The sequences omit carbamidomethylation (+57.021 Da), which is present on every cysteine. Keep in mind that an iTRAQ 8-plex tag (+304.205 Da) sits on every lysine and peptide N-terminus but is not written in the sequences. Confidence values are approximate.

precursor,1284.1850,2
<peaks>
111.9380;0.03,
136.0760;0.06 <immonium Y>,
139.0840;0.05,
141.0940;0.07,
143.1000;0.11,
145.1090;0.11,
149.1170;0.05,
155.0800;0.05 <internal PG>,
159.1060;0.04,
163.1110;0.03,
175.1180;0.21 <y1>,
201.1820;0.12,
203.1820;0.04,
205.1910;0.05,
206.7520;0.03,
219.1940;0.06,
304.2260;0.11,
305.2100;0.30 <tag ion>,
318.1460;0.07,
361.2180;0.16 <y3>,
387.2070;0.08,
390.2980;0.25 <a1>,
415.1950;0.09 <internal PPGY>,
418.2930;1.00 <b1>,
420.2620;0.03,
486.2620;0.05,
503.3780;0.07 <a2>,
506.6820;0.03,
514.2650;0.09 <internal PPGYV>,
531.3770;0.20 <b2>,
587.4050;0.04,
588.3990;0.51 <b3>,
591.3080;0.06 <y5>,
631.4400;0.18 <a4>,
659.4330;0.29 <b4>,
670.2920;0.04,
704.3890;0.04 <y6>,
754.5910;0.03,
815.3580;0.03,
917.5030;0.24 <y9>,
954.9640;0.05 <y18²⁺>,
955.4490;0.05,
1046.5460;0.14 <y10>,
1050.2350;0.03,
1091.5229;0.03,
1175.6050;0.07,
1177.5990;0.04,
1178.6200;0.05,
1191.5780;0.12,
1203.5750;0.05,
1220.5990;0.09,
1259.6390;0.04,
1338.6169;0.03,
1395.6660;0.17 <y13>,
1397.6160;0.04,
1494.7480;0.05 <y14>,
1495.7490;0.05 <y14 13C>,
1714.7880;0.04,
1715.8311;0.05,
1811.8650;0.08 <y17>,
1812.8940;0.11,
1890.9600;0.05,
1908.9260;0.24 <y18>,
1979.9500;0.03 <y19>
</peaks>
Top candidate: LIGAPPGYVGYEEGGVLTESVR
Assignment confidence: near certain, 99%
Modified residues: only the fixed ones
Organism: Phaeodactylum tricornutum

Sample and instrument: The sample derives from Phaeodactylum tricornutum. Conditions of this sample: material: cells. The digestion used trypsin. Mass spectrometer used: LTQ Orbitrap Velos.